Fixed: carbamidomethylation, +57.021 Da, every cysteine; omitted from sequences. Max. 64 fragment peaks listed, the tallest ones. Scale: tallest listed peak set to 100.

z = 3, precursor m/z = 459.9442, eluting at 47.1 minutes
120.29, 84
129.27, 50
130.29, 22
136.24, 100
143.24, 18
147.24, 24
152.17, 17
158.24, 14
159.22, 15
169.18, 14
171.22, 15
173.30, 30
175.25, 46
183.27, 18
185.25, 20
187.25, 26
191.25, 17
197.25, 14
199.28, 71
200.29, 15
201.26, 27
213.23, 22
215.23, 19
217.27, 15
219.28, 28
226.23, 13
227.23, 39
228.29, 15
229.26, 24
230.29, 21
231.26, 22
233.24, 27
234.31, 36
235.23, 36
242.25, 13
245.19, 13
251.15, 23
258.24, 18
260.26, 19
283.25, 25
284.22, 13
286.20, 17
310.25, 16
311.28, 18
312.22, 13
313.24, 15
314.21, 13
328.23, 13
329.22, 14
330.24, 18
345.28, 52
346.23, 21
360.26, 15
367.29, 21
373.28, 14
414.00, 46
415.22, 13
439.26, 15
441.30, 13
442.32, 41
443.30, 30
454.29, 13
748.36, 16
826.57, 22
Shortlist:
- VYFAAPLKDILK (confidence 0.90)
Mods: none | Molecular formula: C68H108N14O16 | Theoretical neutral mass: 1376.8068 Da | Mass error: +2.9 ppm | Explained intensity: 23%
Identified fragments:
120.29, 84 Imm-F
129.27, 50 ?
130.29, 22 ?
136.24, 100 Imm-Y
143.24, 18 ?
147.24, 24 y1
152.17, 17 ?
158.24, 14 ?
159.22, 15 ?
169.18, 14 ?
171.22, 15 ?
173.30, 30 ?
175.25, 46 ?
183.27, 18 ?
185.25, 20 ?
187.25, 26 ?
191.25, 17 ?
197.25, 14 ?
199.28, 71 ?
200.29, 15 ?
201.26, 27 ?
213.23, 22 ?
215.23, 19 ?
217.27, 15 ?
219.28, 28 ?
226.23, 13 ?
227.23, 39 ?
228.29, 15 ?
229.26, 24 ?
230.29, 21 ?
231.26, 22 ?
233.24, 27 ?
234.31, 36 ?
235.23, 36 a2
242.25, 13 ?
245.19, 13 ?
251.15, 23 ?
258.24, 18 ?
260.26, 19 y2
283.25, 25 ?
284.22, 13 ?
286.20, 17 ?
310.25, 16 ?
311.28, 18 ?
312.22, 13 ?
313.24, 15 ?
314.21, 13 ?
328.23, 13 ?
329.22, 14 ?
330.24, 18 ?
345.28, 52 ?
346.23, 21 ?
360.26, 15 ?
367.29, 21 ?
373.28, 14 y3
414.00, 46 y7 2+
415.22, 13 ?
439.26, 15 ?
441.30, 13 ?
442.32, 41 ?
443.30, 30 ?
454.29, 13 p-H2O 3+
748.36, 16 ?
826.57, 22 y7

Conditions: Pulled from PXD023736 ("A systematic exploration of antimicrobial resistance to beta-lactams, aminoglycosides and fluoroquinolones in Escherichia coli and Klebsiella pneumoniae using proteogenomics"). Origin (species): Escherichia coli. Conditions of this sample: material: cell pellet; medium: Mueller-Hinton II broth; time: overnight culture. Digested with trypsin. Fragmentation was carried out by HCD, with Orbitrap Fusion Lumos as the instrument. MS2 resolution: low (0.5 m/z tolerance).